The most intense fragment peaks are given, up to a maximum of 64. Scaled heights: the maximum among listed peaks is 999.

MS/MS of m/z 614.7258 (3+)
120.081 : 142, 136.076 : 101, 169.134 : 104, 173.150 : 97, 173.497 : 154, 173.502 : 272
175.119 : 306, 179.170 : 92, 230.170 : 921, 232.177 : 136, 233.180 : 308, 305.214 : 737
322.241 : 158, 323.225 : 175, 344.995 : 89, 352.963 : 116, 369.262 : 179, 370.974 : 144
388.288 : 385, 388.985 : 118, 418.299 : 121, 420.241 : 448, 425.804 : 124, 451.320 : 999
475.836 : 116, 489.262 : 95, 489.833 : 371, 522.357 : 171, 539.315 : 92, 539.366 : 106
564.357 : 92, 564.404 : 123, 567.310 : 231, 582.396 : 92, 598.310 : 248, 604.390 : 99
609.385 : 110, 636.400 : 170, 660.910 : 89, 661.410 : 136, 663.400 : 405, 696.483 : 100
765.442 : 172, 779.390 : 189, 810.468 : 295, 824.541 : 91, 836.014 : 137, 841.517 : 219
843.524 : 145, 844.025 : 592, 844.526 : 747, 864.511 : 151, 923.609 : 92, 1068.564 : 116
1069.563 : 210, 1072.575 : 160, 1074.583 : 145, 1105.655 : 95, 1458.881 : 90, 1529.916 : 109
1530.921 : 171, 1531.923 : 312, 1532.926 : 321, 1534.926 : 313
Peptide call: [TMTpro]-K[TMTpro]LQVENAK[TMTpro]
Estimated confidence: confident
Modifications: a TMTpro tag on the N-terminus, a TMTpro tag on K1 and a TMTpro tag on K8 | Calculated mass: 1841.1556 Da | Precursor error: -0.0 ppm | Stretches of unproven order: none
Marked peaks:
y1: 451.320
y2: 522.357
y3: 636.400
y4: 765.442
y5: 864.511
y7: 1105.655
b1^2: 369.262
b2^2: 425.804
b3^2: 489.833
b4^2: 539.366
b6^2: 660.910
tag ion: 305.214
b6^2 isotope: 661.410

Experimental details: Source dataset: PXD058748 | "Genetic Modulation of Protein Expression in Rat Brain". Organism of origin: Rattus norvegicus. The sample: material: whole brain. Protein cleavage by trypsin. Instrument: Orbitrap Fusion, HCD.